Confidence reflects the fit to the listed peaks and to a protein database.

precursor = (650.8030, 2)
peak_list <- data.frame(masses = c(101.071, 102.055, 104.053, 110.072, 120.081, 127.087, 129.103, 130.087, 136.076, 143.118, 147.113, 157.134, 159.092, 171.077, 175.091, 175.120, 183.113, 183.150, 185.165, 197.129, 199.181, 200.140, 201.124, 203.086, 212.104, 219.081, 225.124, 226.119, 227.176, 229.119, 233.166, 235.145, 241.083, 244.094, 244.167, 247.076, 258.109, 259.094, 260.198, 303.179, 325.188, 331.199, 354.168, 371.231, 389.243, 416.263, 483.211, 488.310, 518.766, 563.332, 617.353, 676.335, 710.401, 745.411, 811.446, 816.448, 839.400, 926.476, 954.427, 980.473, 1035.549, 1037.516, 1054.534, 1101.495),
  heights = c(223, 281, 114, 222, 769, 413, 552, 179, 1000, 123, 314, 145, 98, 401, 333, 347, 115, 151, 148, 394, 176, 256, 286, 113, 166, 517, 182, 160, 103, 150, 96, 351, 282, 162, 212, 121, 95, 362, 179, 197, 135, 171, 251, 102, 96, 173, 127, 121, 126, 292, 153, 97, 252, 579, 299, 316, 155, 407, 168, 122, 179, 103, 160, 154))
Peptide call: DMQDTFFIQR
Reliability: 0.99
Modifications: none; Molecular formula: C57H85N15O18S; Monoisotopic mass: 1299.5918 Da; Precursor mass error: -0.2 ppm; Matched intensity: 27%; Bond coverage: 8 of 9; Order not fixed by the main ion series: D1-M2
Annotation: 175.120 = y1, 303.179 = y2, 416.263 = y3, 563.332 = y4, 710.401 = y5, 811.446 = y6, 926.476 = y7, 1054.534 = y8, 247.076 = b2, 1037.516 = y8-NH3, 518.766 = y8-H2O++, 219.081 = a2, 101.071 = immonium Q, 104.053 = immonium M, 120.081 = immonium F

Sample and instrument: Experimental condition: organism: mouse cecal microbiota; treatment: 100% U-13C glucose labelling; medium: deoxygenated M9 medium with 0.3 g/L sodium thioglycolate; setting: anaerobic incubation. Digested with trypsin. Instrument: Orbitrap Fusion Lumos, HCD.